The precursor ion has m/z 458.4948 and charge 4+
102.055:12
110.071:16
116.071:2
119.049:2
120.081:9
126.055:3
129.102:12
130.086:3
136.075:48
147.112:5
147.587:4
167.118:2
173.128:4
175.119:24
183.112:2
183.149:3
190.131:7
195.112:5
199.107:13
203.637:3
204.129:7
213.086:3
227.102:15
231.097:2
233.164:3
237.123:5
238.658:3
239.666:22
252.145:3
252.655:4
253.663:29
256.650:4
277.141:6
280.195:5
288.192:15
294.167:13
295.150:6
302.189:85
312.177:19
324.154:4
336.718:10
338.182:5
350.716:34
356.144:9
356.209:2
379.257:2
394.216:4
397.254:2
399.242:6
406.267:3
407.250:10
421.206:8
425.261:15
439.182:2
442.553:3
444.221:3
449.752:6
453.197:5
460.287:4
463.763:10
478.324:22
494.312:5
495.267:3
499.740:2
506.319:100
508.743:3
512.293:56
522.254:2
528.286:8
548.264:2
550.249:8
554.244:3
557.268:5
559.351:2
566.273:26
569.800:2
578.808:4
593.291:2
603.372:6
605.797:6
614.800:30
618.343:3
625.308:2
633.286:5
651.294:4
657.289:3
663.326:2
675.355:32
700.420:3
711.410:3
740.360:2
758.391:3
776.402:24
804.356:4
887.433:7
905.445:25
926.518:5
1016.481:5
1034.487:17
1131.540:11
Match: HRLVPPPEETYSLHR
Estimated confidence: 99%
Theoretical neutral mass: 1829.9537 Da; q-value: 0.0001; From protein: Atypical kinase COQ8A, mitochondrial (COQ8A, Q8NI60); Position in protein: 597-611; Organism: Homo sapiens; Measured neutral mass: 1829.950 Da; Order not shown by the fragments: H1-R2
Peak annotations: 175.119 (y1), 312.177 (y2), 425.261 (y3), 512.293 (y4), 256.650 (y4++), 675.355 (y5), 338.182 (y5++), 776.402 (y6), 905.445 (y7), 1034.487 (y8), 1131.540 (y9), 566.273 (y9++), 614.800 (y10++), 663.326 (y11++), 442.553 (y11+++), 294.167 (b2), 147.587 (b2++), 407.250 (b3), 204.129 (b3++), 506.319 (b4), 253.663 (b4++), 603.372 (b5), 302.189 (b5++), 700.420 (b6), 350.716 (b6++), 399.242 (b7++), 926.518 (b8), 463.763 (b8++), 528.286 (b9++), 578.808 (b10++), 295.150 (y2-NH3), 495.267 (y4-NH3), 758.391 (y6-H2O), 887.433 (y7-H2O), 444.221 (y7-H2O++), 1016.481 (y8-H2O), 508.743 (y8-H2O++), 557.268 (y9-H2O++), 605.797 (y10-H2O++), 277.141 (b2-NH3), 569.800 (b10-H2O++), 379.257 (a3), 478.324 (a4), 167.118 (internal PP-CO), 195.112 (internal PP), 199.107 (internal PE-CO), 213.086 (internal ET-H2O), 227.102 (internal PE), 231.097 (internal ET), 324.154 (internal PPE), 356.144 (internal PEE), 421.206 (internal PPPE), 453.197 (internal PPEE), 550.249 (internal PPPEE), 554.244 (internal PPEET), 651.294 (internal PPPEET), 102.055 (imm(E)), 110.071 (imm(H)), 136.075 (imm(Y))

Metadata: The analysed material came from Homo sapiens. Sample details: material: right atrium biopsy; clinical group: mitral valve regurgitation; fraction: 3. The peptides result from digestion with trypsin. Peptides were fragmented with HCD and the spectra were recorded on Q Exactive.